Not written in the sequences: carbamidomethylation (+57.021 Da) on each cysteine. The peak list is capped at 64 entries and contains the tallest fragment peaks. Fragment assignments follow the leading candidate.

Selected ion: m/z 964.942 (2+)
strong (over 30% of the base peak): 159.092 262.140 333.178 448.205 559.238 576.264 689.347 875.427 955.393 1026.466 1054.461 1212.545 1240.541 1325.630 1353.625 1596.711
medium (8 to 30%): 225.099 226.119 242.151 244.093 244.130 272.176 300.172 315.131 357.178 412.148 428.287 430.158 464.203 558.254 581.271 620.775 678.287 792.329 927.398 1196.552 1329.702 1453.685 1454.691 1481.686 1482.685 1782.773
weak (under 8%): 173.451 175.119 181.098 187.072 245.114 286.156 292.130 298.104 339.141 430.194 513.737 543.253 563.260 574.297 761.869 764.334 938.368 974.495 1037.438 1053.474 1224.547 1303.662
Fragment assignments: {"y(2) +DK": 262.140, "y(3) +A": 333.178, "y(4) +D": 448.205, "y(5) +Q": 576.264, "y(6) +I": 689.347, "y(7) +W": 875.427, "y(8) +V": 974.495, "y(12)^2": 761.869, "b(2) +YQ": 292.130, "b(4) +DR": 563.260, "b(5) +D": 678.287, "b(6) +N": 792.329, "b(7) +Y": 955.393, "b(8) +V": 1054.461, "b(9) +W": 1240.541, "b(9)^2": 620.775, "b(10) +I": 1353.625, "b(11) +Q": 1481.686, "b(12) +D": 1596.711, "b(14) +AD": 1782.773, "y(2)-H2O": 244.130, "y(2)-NH3": 245.114, "y(4)-H2O": 430.194, "y(5)-H2O": 558.254, "y(5)-NH3": 559.238, "b(7)-NH3": 938.368, "b(8)-NH3": 1037.438, "a(6)": 764.334, "a(7)": 927.398, "a(8)": 1026.466, "a(9)": 1212.545, "a(10)": 1325.630, "a(11)": 1453.685, "int. DA": 187.072, "int. IQ": 242.151, "int. QD": 244.093, "int. WI-CO": 272.176, "int. VW": 286.156, "int. WI": 300.172, "int. QDA": 315.131, "int. IQD": 357.178, "int. QDAD": 430.158, "W immonium": 159.092, "a(11)+i": 1454.691, "b(11)+i": 1482.685}
Best candidate: YQDRDNYVWIQDADK (prob. 99%)
Modifications: none | Calculated mass: 1927.8701 Da | Intensity explained: 87% | Backbone bonds with an ion: 13 of 14 | Protein match: Urocanate hydratase (hutU, D5RDU2) | Location: 484-498 | Precursor neutral mass: 1927.869 Da

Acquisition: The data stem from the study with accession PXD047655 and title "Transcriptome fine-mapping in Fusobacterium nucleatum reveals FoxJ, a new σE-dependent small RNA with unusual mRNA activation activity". The sample was taken from Fusobacterium nucleatum subsp. nucleatum ATCC 23726. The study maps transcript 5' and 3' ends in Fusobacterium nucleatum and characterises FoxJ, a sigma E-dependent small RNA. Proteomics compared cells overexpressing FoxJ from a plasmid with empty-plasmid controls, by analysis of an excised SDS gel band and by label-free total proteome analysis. Conditions of this sample: strain: ATCC 23726; material: cells; genome: NZ_CP028109.1. Digestion protease: trypsin. Which instrument and fragmentation? Orbitrap Fusion and HCD.